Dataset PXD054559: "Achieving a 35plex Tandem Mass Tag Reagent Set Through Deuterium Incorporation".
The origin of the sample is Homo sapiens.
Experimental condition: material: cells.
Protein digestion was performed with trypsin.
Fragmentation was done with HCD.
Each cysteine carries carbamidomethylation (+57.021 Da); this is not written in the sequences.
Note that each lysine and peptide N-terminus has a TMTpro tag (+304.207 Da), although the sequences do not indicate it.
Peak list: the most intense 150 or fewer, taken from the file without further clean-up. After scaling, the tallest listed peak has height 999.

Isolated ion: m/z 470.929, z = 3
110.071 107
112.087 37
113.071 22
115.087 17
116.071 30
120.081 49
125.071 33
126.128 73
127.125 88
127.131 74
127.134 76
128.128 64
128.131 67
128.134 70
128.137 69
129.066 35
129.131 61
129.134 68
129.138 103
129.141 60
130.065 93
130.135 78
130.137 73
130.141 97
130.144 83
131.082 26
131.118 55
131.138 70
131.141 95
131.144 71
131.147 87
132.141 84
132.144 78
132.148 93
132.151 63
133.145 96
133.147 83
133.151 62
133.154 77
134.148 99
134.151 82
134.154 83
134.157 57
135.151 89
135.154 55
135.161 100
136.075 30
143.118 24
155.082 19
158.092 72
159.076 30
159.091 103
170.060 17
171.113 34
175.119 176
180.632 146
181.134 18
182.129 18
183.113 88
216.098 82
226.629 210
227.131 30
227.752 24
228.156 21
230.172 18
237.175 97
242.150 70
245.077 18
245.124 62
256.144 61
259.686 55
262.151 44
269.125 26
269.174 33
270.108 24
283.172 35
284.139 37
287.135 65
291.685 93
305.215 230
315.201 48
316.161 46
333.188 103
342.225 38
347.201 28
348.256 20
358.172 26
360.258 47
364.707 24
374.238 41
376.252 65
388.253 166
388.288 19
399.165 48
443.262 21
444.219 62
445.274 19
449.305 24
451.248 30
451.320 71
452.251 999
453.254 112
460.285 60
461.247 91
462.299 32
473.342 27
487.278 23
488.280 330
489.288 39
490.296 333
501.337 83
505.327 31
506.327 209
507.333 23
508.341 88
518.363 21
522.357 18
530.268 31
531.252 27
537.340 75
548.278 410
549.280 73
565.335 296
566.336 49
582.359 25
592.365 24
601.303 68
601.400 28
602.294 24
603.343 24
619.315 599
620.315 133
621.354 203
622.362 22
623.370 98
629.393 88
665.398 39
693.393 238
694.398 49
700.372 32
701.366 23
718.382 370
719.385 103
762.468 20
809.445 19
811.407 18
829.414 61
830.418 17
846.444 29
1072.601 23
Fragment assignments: 452.251 = b1 | 619.315 = y6 | 548.278 = y5 | 718.382 = y7 | 565.335 = b2 | 693.393 = b3 | 305.215 = tag ion | 175.119 = y1 | 620.315 = y6 M+1 | 453.254 = b1 M+1 | 333.188 = y3 | 129.138 = reporter ion | 719.385 = y7 M+1 | 135.161 = reporter ion | 134.148 = reporter ion | 130.141 = reporter ion | 133.145 = reporter ion | 131.141 = reporter ion | 132.148 = reporter ion | 461.247 = y4 | 135.151 = reporter ion | 127.125 = reporter ion | 629.393 = b3-CH4SO | 131.147 = reporter ion | 132.141 = reporter ion | 134.154 = reporter ion | 133.147 = reporter ion | 130.144 = reporter ion | 501.337 = b2-CH4SO | 134.151 = reporter ion | 216.098 = int(SQ) | 130.135 = reporter ion | 132.144 = reporter ion | 133.154 = reporter ion | 127.134 = reporter ion | 537.340 = a2 | 127.131 = reporter ion | 126.128 = reporter ion | 549.280 = y5 M+1 | 130.137 = reporter ion | 158.092 = y1-NH3 | 131.144 = reporter ion | 242.150 = int(LQ) | 131.138 = reporter ion | 128.134 = reporter ion | 128.137 = reporter ion | 601.303 = y6-H2O | 129.134 = reporter ion | 128.131 = reporter ion | 287.135 = int(ASQ) | 128.128 = reporter ion | 132.151 = reporter ion | 444.219 = y4-NH3 | 133.151 = reporter ion | 245.124 = y2-NH3 | 129.131 = reporter ion | 829.414 = y8-NH3 | 129.141 = reporter ion | 134.157 = reporter ion | 135.154 = reporter ion | 694.398 = b3 M+1 | 566.336 = b2 M+1 | 316.161 = y3-NH3 | 262.151 = y2 | 665.398 = a3 | 112.087 = immonium R-NH3 | 171.113 = int(VA) | 700.372 = y7-H2O | 530.268 = y5-H2O | 159.076 = int(AS) | 846.444 = y8 | 531.252 = y5-NH3 | 269.125 = int(ASQ-H2O) | 131.082 = int(AS-CO) | 358.172 = int(ASQA) | 602.294 = y6-NH3 | 143.118 = int(VA-CO) | 830.418 = y8-NH3 M+1
Peptide matches:
- M[+15.9949]LQVASQASR - very strong, 99%
Elemental formula: C52[13C]7H104N16[15N]2O19S
Bond coverage: 9 of 9
Protein: WW domain-binding protein 2 (WBP2, Q969T9)
Protein's organism: Homo sapiens
Order taken from the database: none